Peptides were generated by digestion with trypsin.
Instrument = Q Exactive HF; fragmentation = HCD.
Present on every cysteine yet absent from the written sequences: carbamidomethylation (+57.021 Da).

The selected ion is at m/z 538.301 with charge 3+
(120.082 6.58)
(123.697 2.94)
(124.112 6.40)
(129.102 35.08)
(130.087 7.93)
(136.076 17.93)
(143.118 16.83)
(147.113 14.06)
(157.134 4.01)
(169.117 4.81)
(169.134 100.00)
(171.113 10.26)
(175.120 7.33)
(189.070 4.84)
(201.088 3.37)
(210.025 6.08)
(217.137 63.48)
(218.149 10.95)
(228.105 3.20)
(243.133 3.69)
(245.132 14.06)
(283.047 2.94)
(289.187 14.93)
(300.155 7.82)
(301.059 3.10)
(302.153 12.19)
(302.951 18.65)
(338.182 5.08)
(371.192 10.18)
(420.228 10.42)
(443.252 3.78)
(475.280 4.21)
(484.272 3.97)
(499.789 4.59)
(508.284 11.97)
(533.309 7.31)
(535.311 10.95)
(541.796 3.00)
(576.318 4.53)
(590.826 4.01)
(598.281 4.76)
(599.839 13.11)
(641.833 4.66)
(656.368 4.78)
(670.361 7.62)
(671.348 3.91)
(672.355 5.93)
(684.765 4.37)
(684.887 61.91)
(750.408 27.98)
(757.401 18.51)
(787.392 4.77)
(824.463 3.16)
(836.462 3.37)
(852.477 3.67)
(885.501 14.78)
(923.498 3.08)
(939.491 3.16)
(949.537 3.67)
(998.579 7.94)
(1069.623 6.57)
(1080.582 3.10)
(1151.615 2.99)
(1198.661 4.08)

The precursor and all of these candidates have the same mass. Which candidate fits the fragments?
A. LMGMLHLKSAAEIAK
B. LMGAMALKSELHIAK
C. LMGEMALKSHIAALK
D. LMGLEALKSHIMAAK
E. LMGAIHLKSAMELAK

D = LMGLEALKSHIMAAK. Matching b and y ions: 9 for A, 8 for B, 7 for C, 21 for D and 8 for E.

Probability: 99%
Assignments: 147.113: y1; 218.149: y2; 289.187: y3; 420.228: y4; 533.309: y5; 670.361: y6; 757.401: y7; 885.501: y8; 443.252: y8^2+; 998.579: y9; 499.789: y9^2+; 1069.623: y10; 535.311: y10^2+; 1198.661: y11; 599.839: y11^2+; 656.368: y12^2+; 684.887: y13^2+; 750.408: y14^2+; 245.132: b2; 302.153: b3; 1080.582: b10; 129.102: y1-18; 130.087: y1-17; 590.826: y11-18^2+; 217.137: a2; 143.118: int(GL-28); 171.113: int(GL); 189.070: int(MG); 201.088: int(EA); 243.133: int(LE); 300.155: int(GLE); 338.182: int(SHI); 371.192: int(GLEA)